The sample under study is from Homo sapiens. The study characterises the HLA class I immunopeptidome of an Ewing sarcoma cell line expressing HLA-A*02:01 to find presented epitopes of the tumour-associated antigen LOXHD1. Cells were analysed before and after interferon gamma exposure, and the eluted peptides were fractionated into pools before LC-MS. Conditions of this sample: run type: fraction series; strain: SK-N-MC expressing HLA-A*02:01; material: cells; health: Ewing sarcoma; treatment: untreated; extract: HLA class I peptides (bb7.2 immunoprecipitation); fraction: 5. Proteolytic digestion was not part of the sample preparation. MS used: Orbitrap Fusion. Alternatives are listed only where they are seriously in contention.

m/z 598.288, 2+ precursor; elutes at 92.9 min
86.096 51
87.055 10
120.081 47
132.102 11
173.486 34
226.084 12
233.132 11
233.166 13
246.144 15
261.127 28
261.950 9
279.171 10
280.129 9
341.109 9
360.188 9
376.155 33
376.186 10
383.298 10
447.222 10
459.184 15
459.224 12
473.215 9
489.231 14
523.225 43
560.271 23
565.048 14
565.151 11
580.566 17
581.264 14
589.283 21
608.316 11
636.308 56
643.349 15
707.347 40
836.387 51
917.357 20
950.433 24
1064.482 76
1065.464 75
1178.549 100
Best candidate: M[+15.9949]LDFLAENNL [0.99]
PTMs: oxidation on M1
Matched intensity: 62%
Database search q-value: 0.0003
Protein: WASH complex subunit 5 (WASHC5, Q12768)
Location: 1-10
Species: Homo sapiens
Precursor neutral mass: 1194.561 Da
Stretches of unproven order: M1-L2
Annotation: 132.102 y1, 246.144 y2, 360.188 y3, 489.231 y4, 560.271 y5, 261.127 b2, 376.155 b3, 523.225 b4, 636.308 b5, 707.347 b6, 836.387 b7, 950.433 b8, 1064.482 b9, 459.224 b4-CH4SO, 643.349 b6-CH4SO, 233.132 a2, 608.316 a5, 589.283 prec-H2O++, 376.186 internal-LDF, 447.222 internal-DFLA, 86.096 imm. L/I, 87.055 imm. N, 120.081 imm. F